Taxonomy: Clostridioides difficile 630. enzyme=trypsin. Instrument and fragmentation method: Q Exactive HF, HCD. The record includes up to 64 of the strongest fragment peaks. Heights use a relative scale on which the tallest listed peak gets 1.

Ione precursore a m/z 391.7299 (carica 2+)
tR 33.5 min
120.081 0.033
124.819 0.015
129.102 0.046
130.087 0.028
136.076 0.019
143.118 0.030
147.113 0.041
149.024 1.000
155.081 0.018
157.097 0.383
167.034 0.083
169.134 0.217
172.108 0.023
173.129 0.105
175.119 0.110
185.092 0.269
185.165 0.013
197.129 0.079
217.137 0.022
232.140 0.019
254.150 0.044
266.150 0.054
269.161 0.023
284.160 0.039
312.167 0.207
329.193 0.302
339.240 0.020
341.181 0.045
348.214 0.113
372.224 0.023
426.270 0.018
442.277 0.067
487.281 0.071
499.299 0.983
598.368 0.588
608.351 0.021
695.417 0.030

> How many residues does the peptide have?
The peptide has 8 residues.

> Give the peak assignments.
mz,ion
175.119,y1
232.140,y2
329.193,y3
442.277,y4
499.299,y5
598.368,y6
695.417,y7
348.214,y7^2
185.092,b2
284.160,b3
341.181,b4
312.167,y3-NH3
266.150,b3-H2O
157.097,a2
155.081,internal PG
169.134,internal PV-CO
197.129,internal PV
254.150,internal PVG

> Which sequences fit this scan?
1. SPVGLPGR	0.99

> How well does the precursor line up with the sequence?
The calculated value is m/z 391.7296, and the resulting error is +0.8 ppm.

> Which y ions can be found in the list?
y1, y2, y3, y4, y5, y6 and y7.

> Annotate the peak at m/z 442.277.
The peak at m/z 442.277 is assigned to y4, which represents the last 4 residues (LPGR), charge 1+.

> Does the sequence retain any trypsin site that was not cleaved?
Zero missed sites.